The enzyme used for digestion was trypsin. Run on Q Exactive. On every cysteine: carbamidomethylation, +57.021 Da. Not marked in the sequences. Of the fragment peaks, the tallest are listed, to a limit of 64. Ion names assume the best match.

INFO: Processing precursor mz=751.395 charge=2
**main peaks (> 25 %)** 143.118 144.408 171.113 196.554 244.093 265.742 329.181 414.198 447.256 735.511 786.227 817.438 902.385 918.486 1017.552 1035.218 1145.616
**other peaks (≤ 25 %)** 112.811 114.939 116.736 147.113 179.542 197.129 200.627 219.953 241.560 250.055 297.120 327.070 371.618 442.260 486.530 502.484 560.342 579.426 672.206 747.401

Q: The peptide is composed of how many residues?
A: Length: 16 residues.

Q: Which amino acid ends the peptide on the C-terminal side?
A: It is lysine (K).

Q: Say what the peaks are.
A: 147.113 = y1; 447.256 = y4; 560.342 = y5; 817.438 = y8; 918.486 = y9; 1017.552 = y10; 1145.616 = y12; 171.113 = b2; 414.198 = b5; 329.181 = y3-17; 143.118 = a2; 244.093 = internal-ADG

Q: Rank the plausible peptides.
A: AVADGAVTAADLTQAK [99%]

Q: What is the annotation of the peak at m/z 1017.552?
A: m/z 1017.552 is labelled y10, which refers to the last 10 residues (VTAADLTQAK), charge 1+.